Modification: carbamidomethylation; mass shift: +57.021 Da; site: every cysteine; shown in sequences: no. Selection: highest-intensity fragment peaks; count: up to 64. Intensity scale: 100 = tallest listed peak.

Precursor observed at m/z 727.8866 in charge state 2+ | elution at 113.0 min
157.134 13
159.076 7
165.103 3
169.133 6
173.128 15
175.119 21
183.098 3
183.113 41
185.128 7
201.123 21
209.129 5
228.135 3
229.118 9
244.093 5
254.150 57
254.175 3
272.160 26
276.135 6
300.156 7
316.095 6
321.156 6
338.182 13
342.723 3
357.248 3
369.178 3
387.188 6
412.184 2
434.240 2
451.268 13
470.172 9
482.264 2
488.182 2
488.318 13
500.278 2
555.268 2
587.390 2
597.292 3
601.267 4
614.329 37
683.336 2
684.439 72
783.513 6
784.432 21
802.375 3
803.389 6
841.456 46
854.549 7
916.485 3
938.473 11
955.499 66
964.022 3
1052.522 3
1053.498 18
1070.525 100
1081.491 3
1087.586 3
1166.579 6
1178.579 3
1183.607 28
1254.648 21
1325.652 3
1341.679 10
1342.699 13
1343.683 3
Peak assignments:
* 175.119 = y1
* 338.182 = y2
* 451.268 = y3
* 614.329 = y4
* 784.432 = y6
* 955.499 = y8
* 1070.525 = y9
* 1183.607 = y10
* 1254.648 = y11
* 1341.679 = y12
* 201.123 = b2
* 272.160 = b3
* 321.156 = y2-NH3
* 434.240 = y3-NH3
* 938.473 = y8-NH3
* 1052.522 = y9-H2O
* 1053.498 = y9-NH3
* 1166.579 = y10-NH3
* 183.113 = b2-H2O
* 254.150 = b3-H2O
* 482.264 = b5-H2O
* 597.292 = b6-NH3
* 173.128 = a2
* 157.134 = internal-AL-CO
* 159.076 = internal-SA
* 185.128 = internal-AL
* 228.135 = internal-GGI
* 229.118 = internal-LD
* 300.156 = internal-ALD
* 387.188 = internal-SALD
Top hit: LSALDNGGIYLYR 99%
PTMs: none
Explained intensity: 70%
Backbone bonds with an ion: 10 of 12
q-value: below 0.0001
Source protein: Right handed beta helix domain-containing protein (Bd1141, Q6MNU3)
Residues: 258-270
Order taken from the database: N6-G7, G8-I9

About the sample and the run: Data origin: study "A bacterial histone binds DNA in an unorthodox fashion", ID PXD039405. Sample details: organism: Bdellovibrio bacteriovorus; material: cells; extract: whole cell extract; method: Q Exactive, HCD, 120 min gradient. The protease used was trypsin. Tandem mass spectra were obtained by HCD.